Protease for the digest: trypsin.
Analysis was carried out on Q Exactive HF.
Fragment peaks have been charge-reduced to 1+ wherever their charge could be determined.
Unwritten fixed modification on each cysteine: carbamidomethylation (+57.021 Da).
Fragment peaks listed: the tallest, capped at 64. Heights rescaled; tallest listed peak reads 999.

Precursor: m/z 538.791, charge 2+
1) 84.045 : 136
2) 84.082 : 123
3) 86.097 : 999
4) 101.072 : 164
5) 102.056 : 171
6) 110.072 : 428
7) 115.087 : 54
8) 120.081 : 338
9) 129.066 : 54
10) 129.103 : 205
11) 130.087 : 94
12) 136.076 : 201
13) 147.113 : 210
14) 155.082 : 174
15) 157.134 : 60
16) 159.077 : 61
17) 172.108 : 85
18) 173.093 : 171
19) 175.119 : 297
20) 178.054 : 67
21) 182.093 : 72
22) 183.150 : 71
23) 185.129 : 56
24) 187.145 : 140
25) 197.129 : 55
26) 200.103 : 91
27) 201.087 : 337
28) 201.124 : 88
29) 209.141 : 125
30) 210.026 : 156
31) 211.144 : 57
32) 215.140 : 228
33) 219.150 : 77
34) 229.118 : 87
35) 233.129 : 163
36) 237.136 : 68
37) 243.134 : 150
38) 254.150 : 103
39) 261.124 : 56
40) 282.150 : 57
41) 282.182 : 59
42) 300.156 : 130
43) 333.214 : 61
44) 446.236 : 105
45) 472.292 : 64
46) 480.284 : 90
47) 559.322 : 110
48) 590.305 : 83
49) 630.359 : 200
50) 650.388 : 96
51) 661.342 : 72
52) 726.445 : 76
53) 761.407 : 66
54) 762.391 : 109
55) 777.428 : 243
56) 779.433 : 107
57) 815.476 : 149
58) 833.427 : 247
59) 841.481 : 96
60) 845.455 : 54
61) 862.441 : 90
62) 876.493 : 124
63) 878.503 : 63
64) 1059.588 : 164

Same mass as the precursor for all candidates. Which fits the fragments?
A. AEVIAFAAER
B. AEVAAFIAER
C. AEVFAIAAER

C, AEVFAIAAER. Matches (b and y ions) = 6 for A, 5 for B and 8 for C.

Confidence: confident, 99%
Marked peaks: 84.045 E-H2O immonium, 86.097 L/I immonium, 102.056 E immonium, 120.081 F immonium, 173.093 a2, 175.119 y1, 201.087 b2, 300.156 b3, 446.236 y4, 559.322 y5, 630.359 y6, 777.428 y7, 876.493 y8